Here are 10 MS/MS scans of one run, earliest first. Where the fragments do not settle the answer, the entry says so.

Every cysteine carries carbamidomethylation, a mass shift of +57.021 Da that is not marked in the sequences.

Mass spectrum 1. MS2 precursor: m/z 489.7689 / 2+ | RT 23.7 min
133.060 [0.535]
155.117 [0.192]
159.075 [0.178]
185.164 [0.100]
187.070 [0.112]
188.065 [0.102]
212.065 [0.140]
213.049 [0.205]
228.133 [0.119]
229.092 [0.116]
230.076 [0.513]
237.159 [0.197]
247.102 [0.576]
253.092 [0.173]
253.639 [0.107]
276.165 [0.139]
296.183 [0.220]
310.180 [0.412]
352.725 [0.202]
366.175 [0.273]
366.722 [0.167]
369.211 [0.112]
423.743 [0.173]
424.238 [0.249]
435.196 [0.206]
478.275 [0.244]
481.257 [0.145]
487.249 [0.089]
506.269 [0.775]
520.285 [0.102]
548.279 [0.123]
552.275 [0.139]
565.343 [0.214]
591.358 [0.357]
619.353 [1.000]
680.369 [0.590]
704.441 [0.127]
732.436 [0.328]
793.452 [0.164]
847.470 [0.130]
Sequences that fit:
1. [Delta:H(2)C(2)]-VKDHLINN [fairly confident, 90%]
Mods: an acetaldehyde adduct on the N-terminus; Precursor error: -6.3 ppm; Bond coverage: 5 of 7; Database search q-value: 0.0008
Annotated peaks: 133.06 (y1 +N) | 247.10 (y2 +N) | 369.21 (b3 +[Delta:H(2)C(2)]-VKD) | 506.27 (b4 +H) | 253.64 (b4²⁺) | 619.35 (b5 +L) | 310.18 (b5²⁺) | 732.44 (b6 +I) | 366.72 (b6²⁺) | 423.74 (b7²⁺ +N) | 229.09 (y2-H2O) | 230.08 (y2-NH3) | 237.16 (b2-NH3) | 478.28 (a4) | 591.36 (a5) | 704.44 (a6) | 481.26 (parent-NH3²⁺) | 228.13 (internal IN) | 253.09 (internal DH) | 366.18 (internal DHL)

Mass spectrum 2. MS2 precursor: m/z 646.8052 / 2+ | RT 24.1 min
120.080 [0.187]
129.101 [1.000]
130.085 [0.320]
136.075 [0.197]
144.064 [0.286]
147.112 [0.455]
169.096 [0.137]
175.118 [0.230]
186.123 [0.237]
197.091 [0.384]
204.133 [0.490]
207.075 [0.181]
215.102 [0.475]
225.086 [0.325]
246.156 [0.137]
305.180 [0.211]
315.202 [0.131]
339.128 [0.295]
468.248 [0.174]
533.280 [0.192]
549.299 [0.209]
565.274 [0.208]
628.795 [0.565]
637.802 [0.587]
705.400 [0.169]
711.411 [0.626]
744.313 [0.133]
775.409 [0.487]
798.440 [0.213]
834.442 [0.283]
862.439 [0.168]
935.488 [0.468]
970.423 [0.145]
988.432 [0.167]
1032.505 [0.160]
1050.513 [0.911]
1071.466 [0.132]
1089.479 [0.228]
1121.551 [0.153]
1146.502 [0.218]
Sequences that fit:
1. [Acetyl]-EADTERPFTGK [tentative, 60%]
2. anything else [tentative, 40%]
Annotated peaks: 147.11 (y1 +K) | 204.13 (y2 +G) | 305.18 (y3 +T) | 549.30 (y5 +PF) | 705.40 (y6 +R) | 834.44 (y7 +E) | 935.49 (y8 +T) | 468.25 (y8²⁺) | 1050.51 (y9 +D) | 1121.55 (y10 +A) | 744.31 (b6) | 988.43 (b8 +PF) | 1089.48 (b9 +T) | 1146.50 (b10 +G) | 129.10 (y1-H2O) | 130.09 (y1-NH3) | 186.12 (y2-H2O) | 1032.51 (y9-H2O) | 225.09 (b2-H2O) | 970.42 (b8-H2O) | 1071.47 (b9-H2O) | 144.06 (a1) | 215.10 (a2) | 637.80 (parent-H2O²⁺) | 120.08 (imm F)

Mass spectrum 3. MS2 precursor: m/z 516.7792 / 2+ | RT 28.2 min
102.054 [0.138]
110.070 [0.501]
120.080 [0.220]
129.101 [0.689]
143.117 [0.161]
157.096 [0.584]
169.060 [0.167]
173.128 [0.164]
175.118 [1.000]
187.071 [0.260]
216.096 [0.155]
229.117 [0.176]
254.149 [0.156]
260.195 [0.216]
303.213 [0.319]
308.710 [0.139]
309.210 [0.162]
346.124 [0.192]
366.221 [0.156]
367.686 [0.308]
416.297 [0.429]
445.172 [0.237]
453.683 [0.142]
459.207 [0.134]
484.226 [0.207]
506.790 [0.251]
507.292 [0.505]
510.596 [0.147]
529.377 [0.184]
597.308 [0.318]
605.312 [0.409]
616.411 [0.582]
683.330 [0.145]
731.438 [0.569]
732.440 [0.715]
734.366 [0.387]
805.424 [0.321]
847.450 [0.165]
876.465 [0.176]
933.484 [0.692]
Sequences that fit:
1. VGASISE[Methyl]DIK [leaning, 80%]
2. VGASISED[Methyl]IK [doubtful, 5%]
Too few site-determining ions to place the modification firmly.
Annotated peaks, assuming the first: 260.20 (y2 +IK) | 605.31 (y5 +SE[Methyl]D) | 805.42 (y7 +SI) | 876.47 (y8 +A) | 933.48 (y9 +G) | 157.10 (b2 +VG) | 129.10 (a2) | 216.10 (internal GAS) | 346.12 (internal SE[Methyl]D) | 459.21 (internal ISE[Methyl]D)

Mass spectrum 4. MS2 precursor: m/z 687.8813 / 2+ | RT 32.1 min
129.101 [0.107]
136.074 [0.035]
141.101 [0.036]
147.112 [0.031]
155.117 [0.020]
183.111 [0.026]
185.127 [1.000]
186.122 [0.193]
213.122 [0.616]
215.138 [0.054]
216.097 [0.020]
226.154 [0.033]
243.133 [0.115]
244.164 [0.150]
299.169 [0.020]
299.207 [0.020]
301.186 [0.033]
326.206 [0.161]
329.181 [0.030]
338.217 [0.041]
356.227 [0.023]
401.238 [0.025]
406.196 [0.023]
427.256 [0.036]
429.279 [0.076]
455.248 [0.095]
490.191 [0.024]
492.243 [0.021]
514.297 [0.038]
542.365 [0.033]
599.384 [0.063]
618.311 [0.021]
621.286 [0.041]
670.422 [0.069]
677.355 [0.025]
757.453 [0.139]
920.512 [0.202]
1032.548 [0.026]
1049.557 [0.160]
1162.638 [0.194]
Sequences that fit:
1. [Delta:H(2)C(2)]-SVLEYSAGLGKPK [fairly confident, 85%]
2. anything else [doubtful, 15%]
Mods: an acetaldehyde adduct on the N-terminus; Precursor error: -5.4 ppm; Bond coverage: 10 of 12; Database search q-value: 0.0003
Annotated peaks: 147.11 (y1 +K) | 244.16 (y2 +P) | 429.28 (y4 +GK) | 542.37 (y5 +L) | 599.38 (y6 +G) | 670.42 (y7 +A) | 757.45 (y8 +S) | 920.51 (y9 +Y) | 1049.56 (y10 +E) | 1162.64 (y11 +L) | 213.12 (b2 +[Delta:H(2)C(2)]-SV) | 326.21 (b3 +L) | 455.25 (b4 +E) | 618.31 (b5 +Y) | 129.10 (y1-H2O) | 226.15 (y2-H2O) | 185.13 (a2) | 427.26 (a4) | 186.12 (internal GK) | 215.14 (internal LE-CO) | 216.10 (internal SAG) | 243.13 (internal LE) | 299.17 (internal AGLG) | 299.21 (internal LGK) | 329.18 (internal SAGL) | 356.23 (internal GLGK) | 406.20 (internal LEY) | 136.07 (imm Y)

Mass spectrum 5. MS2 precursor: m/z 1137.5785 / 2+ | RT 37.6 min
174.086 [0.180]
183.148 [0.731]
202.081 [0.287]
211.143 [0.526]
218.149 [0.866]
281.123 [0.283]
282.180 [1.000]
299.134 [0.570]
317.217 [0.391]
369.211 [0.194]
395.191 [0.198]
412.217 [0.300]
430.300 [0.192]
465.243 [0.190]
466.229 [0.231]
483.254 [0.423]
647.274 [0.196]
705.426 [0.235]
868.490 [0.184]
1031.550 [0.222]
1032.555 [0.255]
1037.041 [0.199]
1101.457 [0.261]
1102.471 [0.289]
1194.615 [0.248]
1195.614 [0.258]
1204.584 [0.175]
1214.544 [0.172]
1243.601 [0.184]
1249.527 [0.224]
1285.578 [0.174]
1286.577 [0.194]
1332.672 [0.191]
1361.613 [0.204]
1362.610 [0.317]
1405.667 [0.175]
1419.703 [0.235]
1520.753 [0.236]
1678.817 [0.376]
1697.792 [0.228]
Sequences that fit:
1. NSPIALSATSHYYYGAFLVAK at M+1 [confident, 99%]
Mods: none; Bond coverage: 11 of 20; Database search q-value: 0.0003
Annotated peaks: 218.15 (y2 +AK) | 317.22 (y3 +V) | 430.30 (y4 +L) | 705.43 (y7 +GAF) | 868.49 (y8 +Y) | 1031.55 (y9 +Y) | 1194.62 (y10 +Y) | 202.08 (b2 +NS) | 299.13 (b3 +P) | 412.22 (b4 +I) | 483.25 (b5 +A) | 1405.67 (b13) | 281.12 (b3-H2O) | 395.19 (b4-NH3) | 465.24 (b5-H2O) | 466.23 (b5-NH3) | 174.09 (a2) | 183.15 (internal PI-CO) | 211.14 (internal PI) | 282.18 (internal PIA) | 369.21 (internal SPIA) | 1032.56 (y9 13C) | 1195.61 (y10 13C)

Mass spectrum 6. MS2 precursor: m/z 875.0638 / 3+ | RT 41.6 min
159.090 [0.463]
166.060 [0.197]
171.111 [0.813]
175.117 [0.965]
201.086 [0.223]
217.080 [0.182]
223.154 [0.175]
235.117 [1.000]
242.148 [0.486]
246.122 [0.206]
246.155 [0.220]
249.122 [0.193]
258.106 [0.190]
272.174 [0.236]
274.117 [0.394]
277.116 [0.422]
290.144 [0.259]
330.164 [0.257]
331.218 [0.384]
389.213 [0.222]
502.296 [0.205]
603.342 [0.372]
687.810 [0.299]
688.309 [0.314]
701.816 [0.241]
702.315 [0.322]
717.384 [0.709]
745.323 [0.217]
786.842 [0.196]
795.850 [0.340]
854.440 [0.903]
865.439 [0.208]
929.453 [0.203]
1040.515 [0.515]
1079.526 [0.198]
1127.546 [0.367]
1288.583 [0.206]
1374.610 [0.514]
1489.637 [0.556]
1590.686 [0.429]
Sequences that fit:
1. LGAEFESWLTN[Deamidated]SCSWHNTLVDR [fairly confident, 90%]
Mods: deamidation on N11; Precursor error: -4.3 ppm; Bond coverage: 14 of 21
Annotated peaks: 175.12 (y1 +R) | 290.14 (y2 +D) | 389.21 (y3 +V) | 502.30 (y4 +L) | 603.34 (y5 +T) | 717.38 (y6 +N) | 854.44 (y7 +H) | 1040.52 (y8 +W) | 1127.55 (y9 +S) | 1374.61 (y11 +SC) | 687.81 (y11²⁺) | 1489.64 (y12 +N[Deamidated]) | 745.32 (y12²⁺) | 1590.69 (y13 +T) | 795.85 (y13²⁺) | 171.11 (b2 +LG) | 242.15 (b3 +A) | 786.84 (y13-H2O²⁺) | 201.09 (internal AE) | 217.08 (internal ES) | 246.12 (internal SW-CO) | 249.12 (internal EF-CO) | 258.11 (internal GAE) | 274.12 (internal SW) | 277.12 (internal EF) | 330.16 (internal LTN[Deamidated]) | 159.09 (imm W) | 688.31 (y11²⁺ 13C)

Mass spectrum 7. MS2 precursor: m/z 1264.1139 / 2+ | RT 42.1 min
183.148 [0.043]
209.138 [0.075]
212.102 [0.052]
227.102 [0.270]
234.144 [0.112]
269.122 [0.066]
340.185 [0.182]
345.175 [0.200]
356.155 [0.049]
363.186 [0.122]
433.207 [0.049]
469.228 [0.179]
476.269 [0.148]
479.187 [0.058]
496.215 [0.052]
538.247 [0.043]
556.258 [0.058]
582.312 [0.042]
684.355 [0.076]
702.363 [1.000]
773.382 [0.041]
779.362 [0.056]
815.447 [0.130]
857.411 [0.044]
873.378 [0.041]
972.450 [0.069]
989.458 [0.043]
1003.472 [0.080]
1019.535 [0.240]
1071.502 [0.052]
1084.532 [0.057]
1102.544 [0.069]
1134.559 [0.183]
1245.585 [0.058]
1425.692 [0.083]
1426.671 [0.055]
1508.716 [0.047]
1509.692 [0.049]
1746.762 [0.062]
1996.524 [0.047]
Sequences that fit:
1. LPNGSGTFTQVYQN[Deamidated]GFLPEIESK [fairly confident, 90%]
Mods: deamidation on N14; Precursor error: -5.8 ppm; Bond coverage: 9 of 22; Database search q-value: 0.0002
Annotated peaks: 234.14 (y2 +SK) | 363.19 (y3 +E) | 476.27 (y4 +I) | 702.36 (y6 +PE) | 815.45 (y7 +L) | 1019.54 (y9 +GF) | 1134.56 (y10 +N[Deamidated]) | 1425.69 (y12 +YQ) | 1003.47 (b10) | 1102.54 (b11 +V) | 345.18 (y3-H2O) | 684.36 (y6-H2O) | 1245.59 (y11-NH3) | 857.41 (b9-H2O) | 1084.53 (b11-H2O) | 183.15 (a2) | 212.10 (internal PN) | 227.10 (internal PE) | 269.12 (internal PNG) | 340.19 (internal LPE) | 356.16 (internal PNGS) | 433.21 (internal N[Deamidated]GFL) | 469.23 (internal PEIE) | 556.26 (internal PEIES)

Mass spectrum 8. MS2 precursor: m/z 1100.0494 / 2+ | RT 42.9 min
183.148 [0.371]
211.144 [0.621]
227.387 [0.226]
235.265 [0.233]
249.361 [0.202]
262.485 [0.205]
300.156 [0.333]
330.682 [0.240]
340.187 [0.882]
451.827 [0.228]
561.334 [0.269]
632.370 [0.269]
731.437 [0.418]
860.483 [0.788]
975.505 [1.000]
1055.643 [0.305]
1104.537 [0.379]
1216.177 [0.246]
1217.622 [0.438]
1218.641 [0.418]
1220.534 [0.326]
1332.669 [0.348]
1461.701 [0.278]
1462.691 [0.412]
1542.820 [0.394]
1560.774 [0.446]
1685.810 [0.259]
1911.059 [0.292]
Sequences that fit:
1. GELPLEVEDLEDEVAGLSTR[Dimethyl] [fairly confident, 85%]
2. anything else [doubtful, 15%]
Mods: dimethylation on R20; Precursor error: -5.1 ppm; Bond coverage: 11 of 19; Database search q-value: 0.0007
Annotated peaks: 561.33 (y5) | 632.37 (y6 +A) | 731.44 (y7 +V) | 860.48 (y8 +E) | 975.51 (y9 +D) | 1104.54 (y10 +E) | 1217.62 (y11 +L) | 1332.67 (y12 +D) | 1461.70 (y13 +E) | 1560.77 (y14 +V) | 300.16 (b3 +GEL) | 183.15 (internal LP-CO) | 211.14 (internal LP) | 340.19 (internal ELP)

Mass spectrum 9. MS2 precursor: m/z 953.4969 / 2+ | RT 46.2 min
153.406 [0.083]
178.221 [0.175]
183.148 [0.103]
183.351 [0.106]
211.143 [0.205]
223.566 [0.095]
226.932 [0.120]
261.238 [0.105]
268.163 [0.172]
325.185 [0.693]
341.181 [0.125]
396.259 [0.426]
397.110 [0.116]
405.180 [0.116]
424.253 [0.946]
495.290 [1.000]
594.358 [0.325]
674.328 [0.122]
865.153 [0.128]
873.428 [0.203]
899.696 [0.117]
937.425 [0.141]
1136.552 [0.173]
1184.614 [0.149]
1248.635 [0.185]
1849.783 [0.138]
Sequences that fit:
1. [Delta:H(2)C(2)]-LAGGVAVLYVGAASEVEM[Oxidation]K [tentative, 40%]
2. anything else [tentative, 60%]
Annotated peaks: 937.43 (y9) | 211.14 (b2 +[Delta:H(2)C(2)]-LA) | 268.16 (b3 +G) | 325.19 (b4 +G) | 424.25 (b5 +V) | 495.29 (b6 +A) | 594.36 (b7 +V) | 405.18 (y3-H2O) | 674.33 (y6-CH4SO) | 873.43 (y9-CH4SO) | 1248.64 (y12-CH4SO) | 183.15 (a2) | 396.26 (a5)

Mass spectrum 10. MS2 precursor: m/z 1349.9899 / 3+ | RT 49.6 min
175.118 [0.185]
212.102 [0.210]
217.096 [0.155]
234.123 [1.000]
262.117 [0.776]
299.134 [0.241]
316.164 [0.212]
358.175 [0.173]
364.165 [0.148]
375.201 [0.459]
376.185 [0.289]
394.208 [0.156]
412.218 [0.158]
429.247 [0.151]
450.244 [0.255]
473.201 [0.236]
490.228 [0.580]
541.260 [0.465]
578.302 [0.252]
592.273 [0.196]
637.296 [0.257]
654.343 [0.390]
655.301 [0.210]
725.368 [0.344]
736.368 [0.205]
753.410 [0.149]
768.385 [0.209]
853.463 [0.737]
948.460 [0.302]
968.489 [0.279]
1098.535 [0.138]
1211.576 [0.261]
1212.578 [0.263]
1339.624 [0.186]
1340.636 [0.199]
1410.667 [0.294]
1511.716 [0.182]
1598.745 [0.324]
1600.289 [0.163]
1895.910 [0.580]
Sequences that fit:
1. NFLDFVNPNSLEIVTGYVEPSLSTAQNEDKFQFQR at M+1 [confident, 98%]
Mods: none; Bond coverage: 17 of 34; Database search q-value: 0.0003
Annotated peaks: 175.12 (y1 +R) | 450.24 (y3 +FQ) | 578.30 (y4 +Q) | 725.37 (y5 +F) | 853.46 (y6 +K) | 968.49 (y7 +D) | 1211.58 (y9 +NE) | 1339.62 (y10 +Q) | 1410.67 (y11 +A) | 1511.72 (y12 +T) | 1598.75 (y13 +S) | 1895.91 (y16 +PSL) | 948.46 (y16²⁺) | 262.12 (b2 +NF) | 375.20 (b3 +L) | 490.23 (b4 +D) | 637.30 (b5 +F) | 736.37 (b6 +V) | 358.18 (b3-NH3) | 473.20 (b4-NH3) | 234.12 (a2) | 212.10 (internal NP) | 299.13 (internal PNS) | 376.19 (internal FLD) | 412.22 (internal PNSL) | 541.26 (internal PNSLE) | 654.34 (internal PNSLEI) | 1212.58 (y9 13C) | 1340.64 (y10 13C)

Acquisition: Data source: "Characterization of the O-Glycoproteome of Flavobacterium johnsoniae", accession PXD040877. Species sampled: Flavobacterium johnsoniae UW101. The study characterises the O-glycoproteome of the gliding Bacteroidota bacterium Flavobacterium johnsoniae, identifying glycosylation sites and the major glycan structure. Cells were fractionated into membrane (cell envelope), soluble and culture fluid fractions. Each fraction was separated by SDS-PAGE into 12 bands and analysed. Experimental condition: strain: UW101; material: soluble fraction; extract: SDS-PAGE gel bands, trypsin digest. The protein sample was treated with trypsin for digestion. MS used: Orbitrap Fusion Lumos.